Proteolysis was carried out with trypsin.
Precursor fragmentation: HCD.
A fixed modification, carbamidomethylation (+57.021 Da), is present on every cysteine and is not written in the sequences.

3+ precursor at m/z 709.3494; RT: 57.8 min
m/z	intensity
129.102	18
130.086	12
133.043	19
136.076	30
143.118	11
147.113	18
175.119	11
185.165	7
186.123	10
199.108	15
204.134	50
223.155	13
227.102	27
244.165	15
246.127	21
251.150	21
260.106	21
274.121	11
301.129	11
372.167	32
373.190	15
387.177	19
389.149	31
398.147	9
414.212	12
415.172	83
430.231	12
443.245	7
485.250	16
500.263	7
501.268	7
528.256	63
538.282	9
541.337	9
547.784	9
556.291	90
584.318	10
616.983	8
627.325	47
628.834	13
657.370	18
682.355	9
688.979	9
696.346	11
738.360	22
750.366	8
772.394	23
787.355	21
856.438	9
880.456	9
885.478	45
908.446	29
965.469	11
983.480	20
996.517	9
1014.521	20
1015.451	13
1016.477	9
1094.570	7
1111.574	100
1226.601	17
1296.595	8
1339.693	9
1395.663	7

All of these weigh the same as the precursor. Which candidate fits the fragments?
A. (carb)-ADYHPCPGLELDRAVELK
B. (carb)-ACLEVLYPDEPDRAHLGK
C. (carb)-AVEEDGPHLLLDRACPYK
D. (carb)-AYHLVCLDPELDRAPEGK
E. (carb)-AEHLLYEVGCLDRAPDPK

D, namely (carb)-AYHLVCLDPELDRAPEGK.

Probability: 99%
Fragment ions:
129.102 y1-H2O
130.086 y1-NH3
133.043 Imm-C(cam)
136.076 Imm-Y
147.113 y1
186.123 y2-H2O
199.108 PE-CO internal
204.134 y2
223.155 HL-CO internal
227.102 PE internal
246.127 CL-CO internal
251.150 HL internal
260.106 b2-H2O
274.121 CL internal
301.129 YH internal
373.190 LVC internal
387.177 a3
389.149 CLD internal
414.212 YHL internal
415.172 b3
430.231 y4
443.245 y8++
500.263 a4
501.268 y5
528.256 b4
556.291 y10++
616.983 y16+++
627.325 b5
657.370 y6
682.355 PELDRA internal
750.366 y13++
772.394 y7
787.355 b6
856.438 y15++
885.478 y8
996.517 y9-H2O
1014.521 y9
1111.574 y10
1226.601 y11
1339.693 y12